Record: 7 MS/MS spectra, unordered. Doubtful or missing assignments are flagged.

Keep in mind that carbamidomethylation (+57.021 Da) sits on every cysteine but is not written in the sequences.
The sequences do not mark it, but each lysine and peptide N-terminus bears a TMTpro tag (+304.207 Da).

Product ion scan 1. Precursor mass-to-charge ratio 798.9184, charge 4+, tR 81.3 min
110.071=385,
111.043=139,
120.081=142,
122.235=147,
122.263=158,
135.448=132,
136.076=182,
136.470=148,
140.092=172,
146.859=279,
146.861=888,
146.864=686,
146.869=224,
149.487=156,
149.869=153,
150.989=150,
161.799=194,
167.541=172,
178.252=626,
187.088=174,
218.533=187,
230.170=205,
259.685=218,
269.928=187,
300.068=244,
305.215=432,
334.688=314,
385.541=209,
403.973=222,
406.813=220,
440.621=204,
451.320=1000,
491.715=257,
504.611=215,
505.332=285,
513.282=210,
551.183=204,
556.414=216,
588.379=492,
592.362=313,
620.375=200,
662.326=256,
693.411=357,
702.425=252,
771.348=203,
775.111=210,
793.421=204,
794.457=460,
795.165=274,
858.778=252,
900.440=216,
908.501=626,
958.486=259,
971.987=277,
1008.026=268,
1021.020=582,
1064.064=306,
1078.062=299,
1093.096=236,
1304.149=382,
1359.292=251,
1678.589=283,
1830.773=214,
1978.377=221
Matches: {"SLSTTNVFACSDRPTVIYSSNHK": 0.90}
Share of listed intensity explained: 30%
Cleavages seen: 9 of 22
Annotation:
imm H	110.07
imm F	120.08
imm Y	136.08
whole tag	305.22
y1	451.32
b2	505.33
y2	588.38
b3	592.36
b4	693.41
y3	702.43
b5	794.46
b6	908.50
b16++	1021.02

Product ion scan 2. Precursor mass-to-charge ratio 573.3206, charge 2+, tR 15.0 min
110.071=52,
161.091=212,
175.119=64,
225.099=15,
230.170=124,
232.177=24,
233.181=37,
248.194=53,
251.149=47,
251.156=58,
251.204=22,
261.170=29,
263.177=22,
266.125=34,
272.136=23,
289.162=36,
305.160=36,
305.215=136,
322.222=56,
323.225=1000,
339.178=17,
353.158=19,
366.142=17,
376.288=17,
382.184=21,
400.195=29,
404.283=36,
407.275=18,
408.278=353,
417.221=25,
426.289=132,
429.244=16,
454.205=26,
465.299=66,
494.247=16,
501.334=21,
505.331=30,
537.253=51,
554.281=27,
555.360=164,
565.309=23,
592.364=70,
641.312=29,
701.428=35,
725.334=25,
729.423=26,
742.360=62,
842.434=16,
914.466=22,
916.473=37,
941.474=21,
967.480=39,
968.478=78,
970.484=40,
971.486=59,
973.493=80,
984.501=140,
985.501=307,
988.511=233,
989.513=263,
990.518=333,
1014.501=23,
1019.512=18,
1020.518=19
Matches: {"VTSHQNR": 0.90}
Share of listed intensity explained: 15%
Cleavages seen: 6 of 6
Annotation:
imm H	110.07
y1	175.12
y2-NH3	272.14
y2	289.16
whole tag	305.22
a1	376.29
y3-NH3	400.20
b1	404.28
y3	417.22
b5++	429.24
b2	505.33
y4-NH3	537.25
y4	554.28
b3	592.36
y5	641.31
a4	701.43
y6-NH3	725.33
b4	729.42
y6	742.36

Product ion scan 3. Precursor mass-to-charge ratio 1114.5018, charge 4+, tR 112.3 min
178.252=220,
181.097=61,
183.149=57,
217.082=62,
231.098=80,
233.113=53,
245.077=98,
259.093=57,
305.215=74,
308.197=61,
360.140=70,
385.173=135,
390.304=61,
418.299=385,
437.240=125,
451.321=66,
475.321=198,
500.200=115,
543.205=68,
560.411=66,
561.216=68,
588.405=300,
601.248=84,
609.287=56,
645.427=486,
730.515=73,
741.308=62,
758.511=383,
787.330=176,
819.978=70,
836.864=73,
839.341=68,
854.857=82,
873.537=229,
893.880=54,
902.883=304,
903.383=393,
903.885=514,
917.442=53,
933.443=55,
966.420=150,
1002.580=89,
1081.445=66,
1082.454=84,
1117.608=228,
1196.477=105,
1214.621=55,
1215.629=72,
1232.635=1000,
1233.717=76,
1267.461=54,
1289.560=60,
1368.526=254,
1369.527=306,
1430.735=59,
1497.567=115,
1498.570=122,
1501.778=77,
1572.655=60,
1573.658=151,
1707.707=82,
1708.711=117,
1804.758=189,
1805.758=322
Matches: {"LGLGIDEDDPTADDTSAAVTEEMPPLEGDDDTSRMEEVD": 0.99}
Share of listed intensity explained: 84%
Cleavages seen: 19 of 38
Annotation:
internal DT	217.08
internal TE	231.10
y2	233.11
internal DE	245.08
internal EE	259.09
whole tag	305.22
internal PPL	308.20
internal TEE	360.14
internal DPTA	385.17
a1	390.30
b1	418.30
internal PPLE	437.24
b2	475.32
internal PTADD	500.20
a3	560.41
b3	588.41
internal PTADDT	601.25
internal PPLEGD	609.29
b4	645.43
a5	730.52
b5	758.51
b6	873.54
y16-H2O++	893.88
y16++	902.88
y16++ isotope	903.38
y16++ 2nd isotope	903.89
y8	966.42
b7	1002.58
y9	1081.45
y9 isotope	1082.45
b8	1117.61
y10	1196.48
b9-H2O	1214.62
b9-H2O isotope	1215.63
b9	1232.64
y12	1368.53
y12 isotope	1369.53
b11	1430.74
y13	1497.57
y13 isotope	1498.57
b12	1501.78
y15	1707.71
y15 isotope	1708.71
y16	1804.76
y16 isotope	1805.76

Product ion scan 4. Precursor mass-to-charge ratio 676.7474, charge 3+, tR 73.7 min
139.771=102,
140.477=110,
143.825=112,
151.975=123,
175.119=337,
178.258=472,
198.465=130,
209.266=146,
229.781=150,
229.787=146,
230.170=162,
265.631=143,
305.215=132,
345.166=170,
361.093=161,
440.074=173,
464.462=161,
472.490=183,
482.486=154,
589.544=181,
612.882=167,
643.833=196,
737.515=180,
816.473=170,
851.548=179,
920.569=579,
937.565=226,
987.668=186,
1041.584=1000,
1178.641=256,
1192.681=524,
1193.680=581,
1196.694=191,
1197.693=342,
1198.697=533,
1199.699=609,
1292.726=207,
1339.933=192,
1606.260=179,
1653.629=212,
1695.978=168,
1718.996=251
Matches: {"KIHPQTIIAGWR": 0.90}
Share of listed intensity explained: 21%
Cleavages seen: 5 of 11
Annotation:
y1	175.12
whole tag	305.22
b1	737.52
y7	816.47
b3	987.67
y9	1041.58
y10	1178.64

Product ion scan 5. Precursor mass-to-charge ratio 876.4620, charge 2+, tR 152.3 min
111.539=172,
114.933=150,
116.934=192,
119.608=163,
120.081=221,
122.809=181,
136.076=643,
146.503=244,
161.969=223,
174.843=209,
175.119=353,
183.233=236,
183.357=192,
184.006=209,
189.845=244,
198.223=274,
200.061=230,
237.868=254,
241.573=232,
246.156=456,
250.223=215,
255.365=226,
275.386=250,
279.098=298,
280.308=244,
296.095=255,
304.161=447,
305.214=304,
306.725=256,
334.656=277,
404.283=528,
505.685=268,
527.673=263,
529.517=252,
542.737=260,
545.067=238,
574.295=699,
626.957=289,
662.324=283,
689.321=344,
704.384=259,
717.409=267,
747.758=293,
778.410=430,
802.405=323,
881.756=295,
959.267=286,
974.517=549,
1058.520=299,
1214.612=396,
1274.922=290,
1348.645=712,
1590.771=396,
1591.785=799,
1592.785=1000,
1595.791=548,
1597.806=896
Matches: unassigned

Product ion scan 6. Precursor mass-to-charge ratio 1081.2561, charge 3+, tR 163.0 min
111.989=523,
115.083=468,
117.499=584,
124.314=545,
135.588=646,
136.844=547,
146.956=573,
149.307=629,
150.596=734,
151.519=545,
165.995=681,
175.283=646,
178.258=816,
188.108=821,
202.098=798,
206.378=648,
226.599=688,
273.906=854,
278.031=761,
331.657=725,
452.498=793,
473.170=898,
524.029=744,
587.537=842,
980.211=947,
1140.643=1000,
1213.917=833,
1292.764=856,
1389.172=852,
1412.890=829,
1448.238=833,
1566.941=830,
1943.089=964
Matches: no confident match

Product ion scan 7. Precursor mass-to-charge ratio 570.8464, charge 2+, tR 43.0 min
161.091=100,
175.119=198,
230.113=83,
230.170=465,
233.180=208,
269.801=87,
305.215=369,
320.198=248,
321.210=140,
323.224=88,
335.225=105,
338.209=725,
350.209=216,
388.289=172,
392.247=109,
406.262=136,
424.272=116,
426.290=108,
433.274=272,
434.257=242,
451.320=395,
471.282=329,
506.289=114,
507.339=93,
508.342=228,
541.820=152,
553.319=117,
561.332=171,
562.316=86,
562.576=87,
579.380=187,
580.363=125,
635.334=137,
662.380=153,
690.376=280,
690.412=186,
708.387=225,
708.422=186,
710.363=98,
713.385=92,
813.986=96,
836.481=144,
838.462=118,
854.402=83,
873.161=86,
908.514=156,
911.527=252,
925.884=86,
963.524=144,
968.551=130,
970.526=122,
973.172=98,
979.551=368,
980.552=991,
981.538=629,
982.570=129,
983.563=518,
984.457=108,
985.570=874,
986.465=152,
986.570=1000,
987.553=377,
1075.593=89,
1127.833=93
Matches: unknown

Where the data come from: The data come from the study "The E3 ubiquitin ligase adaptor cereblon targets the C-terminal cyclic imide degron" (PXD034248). Origin (species): Homo sapiens. Immunoprecipitates were reduced, alkylated, digested on S-Trap micro columns with trypsin, TMT-labelled, pooled, and split by high-pH reversed-phase into fractions. They were analysed by LC-MS/MS on Orbitrap Fusion Lumos and LTQ Orbitrap Velos. The protein sample was treated with trypsin for digestion. Method used for fragmentation: HCD.